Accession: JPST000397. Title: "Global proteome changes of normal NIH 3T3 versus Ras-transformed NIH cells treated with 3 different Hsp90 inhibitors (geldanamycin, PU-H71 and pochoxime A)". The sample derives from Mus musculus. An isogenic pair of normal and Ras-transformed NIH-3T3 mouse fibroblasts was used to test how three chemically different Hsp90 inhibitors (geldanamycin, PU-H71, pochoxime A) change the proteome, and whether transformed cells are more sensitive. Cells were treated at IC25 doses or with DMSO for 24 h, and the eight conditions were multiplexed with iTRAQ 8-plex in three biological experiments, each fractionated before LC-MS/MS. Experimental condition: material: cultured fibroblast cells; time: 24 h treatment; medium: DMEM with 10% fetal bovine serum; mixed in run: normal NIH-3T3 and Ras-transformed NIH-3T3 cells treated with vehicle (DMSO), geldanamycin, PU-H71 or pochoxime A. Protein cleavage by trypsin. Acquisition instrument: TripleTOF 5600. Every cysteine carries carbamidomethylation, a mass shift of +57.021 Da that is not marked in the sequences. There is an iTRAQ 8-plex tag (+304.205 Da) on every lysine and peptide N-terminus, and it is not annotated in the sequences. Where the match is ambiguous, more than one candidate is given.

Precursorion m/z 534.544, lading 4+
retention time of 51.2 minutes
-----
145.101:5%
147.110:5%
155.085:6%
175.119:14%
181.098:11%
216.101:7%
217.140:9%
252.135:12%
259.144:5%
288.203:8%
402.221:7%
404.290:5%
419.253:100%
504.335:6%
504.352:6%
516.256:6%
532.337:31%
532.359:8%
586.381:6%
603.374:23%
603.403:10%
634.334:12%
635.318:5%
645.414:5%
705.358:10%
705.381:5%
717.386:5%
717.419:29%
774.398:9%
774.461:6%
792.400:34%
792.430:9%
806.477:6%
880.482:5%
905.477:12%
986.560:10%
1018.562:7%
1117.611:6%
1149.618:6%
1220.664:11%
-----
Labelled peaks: 175.119 y1, 288.203 y2, 634.334 y5, 705.381 y6, 792.400 y7, 905.477 y8, 1018.562 y9, 1149.618 y10, 1220.664 y11, 419.253 b1, 532.337 b2, 603.374 b3, 717.419 b4, 986.560 b7, 1117.611 b8, 402.221 y3-NH3, 516.256 y4-NH3, 774.398 y7-H2O, 504.352 a2
Suggested sequence: NIANPTAMLLSATNMLR 99%
Mods: only the fixed ones
Formula: C84[13C]7H159N26[15N]O27S2
Calculated mass: 2134.1545 Da
Bonds covered: 13 of 16
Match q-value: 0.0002
Protein: Isocitrate dehydrogenase [NAD] subunit, mitochondrial (Idh3b, Q91VA7)